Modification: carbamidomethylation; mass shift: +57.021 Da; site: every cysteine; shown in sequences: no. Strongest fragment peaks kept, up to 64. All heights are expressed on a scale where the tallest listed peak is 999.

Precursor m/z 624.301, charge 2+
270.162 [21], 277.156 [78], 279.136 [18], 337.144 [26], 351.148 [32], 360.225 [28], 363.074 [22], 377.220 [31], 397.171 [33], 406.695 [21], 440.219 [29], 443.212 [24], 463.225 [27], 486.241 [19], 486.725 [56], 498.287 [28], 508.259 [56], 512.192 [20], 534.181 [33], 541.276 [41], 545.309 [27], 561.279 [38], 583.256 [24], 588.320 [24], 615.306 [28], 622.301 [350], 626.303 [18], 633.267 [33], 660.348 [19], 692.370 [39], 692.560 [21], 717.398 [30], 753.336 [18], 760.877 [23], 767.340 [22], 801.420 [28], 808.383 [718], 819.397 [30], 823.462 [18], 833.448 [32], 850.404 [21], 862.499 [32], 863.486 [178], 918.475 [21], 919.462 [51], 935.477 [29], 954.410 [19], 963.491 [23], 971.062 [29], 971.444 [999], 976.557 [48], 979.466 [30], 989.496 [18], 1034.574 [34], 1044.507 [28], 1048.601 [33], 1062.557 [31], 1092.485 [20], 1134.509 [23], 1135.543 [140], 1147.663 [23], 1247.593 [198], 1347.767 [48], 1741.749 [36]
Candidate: LYYWNMTTR
Match probability: 99%
Elemental formula: C58H82N14O15S; Calculated monoisotopic mass: 1246.5805 Da; Explained intensity: 59%; Bonds covered: 6 of 8; Residues whose order the peaks leave open: T7-R9
Fragment annotation: 277.156 -> b2; 377.220 -> y3; 440.219 -> b3; 508.259 -> y4; 622.301 -> y5; 626.303 -> b4; 808.383 -> y6; 954.410 -> b7-H2O; 971.444 -> y7; 1134.509 -> y8; 1247.593 -> precursor

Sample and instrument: The sample originates from Phytophthora nicotianae. Conditions of this sample: material: zoospore flagella membrane fraction; time: zoospore stage; medium: V8 liquid medium, then 2% water agar for 7 days, zoospores released in water; extract: membrane-enriched (Mem-PER), SDS-PAGE gel band in-gel tryptic digest. The digesting enzyme was trypsin. The instrument used was timsTOF Pro.